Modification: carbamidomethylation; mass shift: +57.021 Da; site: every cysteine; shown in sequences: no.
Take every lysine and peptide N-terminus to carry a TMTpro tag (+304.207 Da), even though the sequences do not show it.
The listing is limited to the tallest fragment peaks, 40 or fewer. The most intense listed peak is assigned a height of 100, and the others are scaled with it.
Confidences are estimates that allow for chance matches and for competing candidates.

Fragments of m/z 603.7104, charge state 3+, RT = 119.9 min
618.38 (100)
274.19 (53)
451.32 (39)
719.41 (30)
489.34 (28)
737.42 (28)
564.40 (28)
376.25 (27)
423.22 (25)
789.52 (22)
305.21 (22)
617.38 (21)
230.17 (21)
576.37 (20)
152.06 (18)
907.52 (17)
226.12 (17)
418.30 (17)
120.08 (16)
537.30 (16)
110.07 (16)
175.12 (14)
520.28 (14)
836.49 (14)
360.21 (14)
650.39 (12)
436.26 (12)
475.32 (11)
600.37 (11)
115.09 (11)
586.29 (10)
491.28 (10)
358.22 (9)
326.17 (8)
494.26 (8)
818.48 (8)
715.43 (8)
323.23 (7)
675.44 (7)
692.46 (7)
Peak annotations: [(305.21, "intact tag"), (436.26, "b1"), (451.32, "y1"), (537.30, "b2"), (564.40, "y2"), (650.39, "b3"), (675.44, "y3-NH3"), (692.46, "y3"), (719.41, "b4-H2O"), (737.42, "b4"), (789.52, "y4"), (818.48, "b5-H2O"), (836.49, "b5"), (907.52, "b6")]
Shortlist:
1. MTISVALPQLK, probability 0.99
Precursor error: +0.2 ppm
Cleavages seen: 10 of 10
Organism: Homo sapiens
Observed mass: 1808.109 Da

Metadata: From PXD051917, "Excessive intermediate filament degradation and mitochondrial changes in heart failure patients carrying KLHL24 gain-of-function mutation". In terms of species, the sample is from Homo sapiens. enzyme=trypsin. Setup: Orbitrap Exploris 480, HCD.